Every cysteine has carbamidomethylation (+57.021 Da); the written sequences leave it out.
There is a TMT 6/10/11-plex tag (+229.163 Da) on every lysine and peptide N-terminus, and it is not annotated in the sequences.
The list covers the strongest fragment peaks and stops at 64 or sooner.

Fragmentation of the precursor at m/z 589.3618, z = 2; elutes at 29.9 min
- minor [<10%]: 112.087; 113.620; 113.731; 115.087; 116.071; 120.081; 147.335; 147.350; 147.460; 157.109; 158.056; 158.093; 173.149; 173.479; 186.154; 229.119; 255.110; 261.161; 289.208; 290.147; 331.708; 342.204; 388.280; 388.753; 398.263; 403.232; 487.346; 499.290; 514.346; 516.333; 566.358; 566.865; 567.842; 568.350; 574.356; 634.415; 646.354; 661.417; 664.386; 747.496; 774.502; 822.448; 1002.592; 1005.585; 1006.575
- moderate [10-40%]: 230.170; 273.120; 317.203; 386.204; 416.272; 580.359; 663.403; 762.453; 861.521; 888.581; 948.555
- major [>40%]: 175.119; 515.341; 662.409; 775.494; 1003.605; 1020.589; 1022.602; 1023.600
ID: SVVFLLDR, probability 0.99
Theoretical neutral mass: 1176.7069 Da
Mass error: +1.8 ppm
Cleavages seen: 7 of 7
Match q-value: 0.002
Source protein: VWFA domain-containing protein (CHLRE_08g364300v5, A0A2K3DGS4)
Residues whose order the peaks leave open: none
Identified fragments: 175.119 -> y1+ | 290.147 -> y2+ | 403.232 -> y3+ | 762.453 -> y6+ | 861.521 -> y7+ | 317.203 -> b1+ | 416.272 -> b2+ | 515.341 -> b3+ | 662.409 -> b4+ | 775.494 -> b5+ | 888.581 -> b6+ | 1003.605 -> b7+ | 157.109 -> y1-H2O+ | 158.093 -> y1-NH3+ | 273.120 -> y2-NH3+ | 386.204 -> y3-NH3+ | 499.290 -> y4-NH3+ | 646.354 -> y5-NH3+ | 398.263 -> b2-H2O+ | 289.208 -> a1+ | 388.280 -> a2+ | 487.346 -> a3+ | 634.415 -> a4+ | 747.496 -> a5+ | 580.359 -> precursor-H2O++ | 229.119 -> internal LD | 261.161 -> internal FL | 342.204 -> internal LLD | 112.087 -> immonium R-NH3 | 120.081 -> immonium F | 230.170 -> tag ion

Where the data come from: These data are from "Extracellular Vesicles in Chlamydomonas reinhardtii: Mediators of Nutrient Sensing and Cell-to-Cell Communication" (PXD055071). The sample derives from Chlamydomonas reinhardtii. Sample details: material: extracellular vesicles from culture medium. The sample was digested using trypsin. Acquired on Orbitrap Fusion with HCD.